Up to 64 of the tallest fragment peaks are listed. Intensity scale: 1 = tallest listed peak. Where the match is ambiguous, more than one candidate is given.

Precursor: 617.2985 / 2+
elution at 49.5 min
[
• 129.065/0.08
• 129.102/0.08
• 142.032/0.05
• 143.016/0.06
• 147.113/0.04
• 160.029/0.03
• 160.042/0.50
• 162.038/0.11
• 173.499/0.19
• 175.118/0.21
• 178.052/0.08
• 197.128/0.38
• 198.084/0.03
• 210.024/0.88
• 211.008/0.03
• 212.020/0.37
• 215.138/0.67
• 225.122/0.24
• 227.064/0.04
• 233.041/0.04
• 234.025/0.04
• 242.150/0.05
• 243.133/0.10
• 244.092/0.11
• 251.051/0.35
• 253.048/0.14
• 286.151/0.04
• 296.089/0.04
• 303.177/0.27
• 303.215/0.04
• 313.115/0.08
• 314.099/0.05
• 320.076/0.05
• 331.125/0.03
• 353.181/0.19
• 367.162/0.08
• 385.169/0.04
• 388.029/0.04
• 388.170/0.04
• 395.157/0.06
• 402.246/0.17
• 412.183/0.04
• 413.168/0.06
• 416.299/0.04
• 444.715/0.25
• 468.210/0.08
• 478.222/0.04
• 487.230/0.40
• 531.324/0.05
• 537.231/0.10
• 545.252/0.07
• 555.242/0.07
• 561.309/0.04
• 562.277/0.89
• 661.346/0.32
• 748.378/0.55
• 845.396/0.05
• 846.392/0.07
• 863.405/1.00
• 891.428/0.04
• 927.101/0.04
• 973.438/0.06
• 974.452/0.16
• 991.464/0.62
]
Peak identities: {"y1 +R": 175.118, "y2 +Q": 303.177, "y3 +V": 402.246, "y4 +C[Carbamidomethyl]": 562.277, "y5 +V": 661.346, "y6 +S": 748.378, "y7 +D": 863.405, "y8 +Q": 991.464, "b2 +EI": 243.133, "y2-NH3": 286.151, "y4-NH3": 545.252, "y7-H2O": 845.396, "y8-H2O^2": 487.230, "b2-H2O": 225.122, "b3-H2O": 353.181, "b4-H2O": 468.210, "b5-H2O": 555.242, "a2": 215.138, "int. IQ": 242.150, "int. QD": 244.092, "int. QDS-H2O": 313.115, "int. QDS": 331.125}
Candidates:
1. EIQDSVC[Carbamidomethyl]VQR 99%
Precursor error: +0.4 ppm | Cleavages seen: 8 of 9 | Taxon: Mus musculus | Neutral mass: 1232.582 Da | Residues the ladder does not order: E1-I2

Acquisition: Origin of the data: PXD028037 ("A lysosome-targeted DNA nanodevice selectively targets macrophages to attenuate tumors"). The sample derives from Mus musculus. The peptides come from proteins digested with trypsin. The spectra come from Orbitrap Fusion Lumos, and fragmentation was by HCD.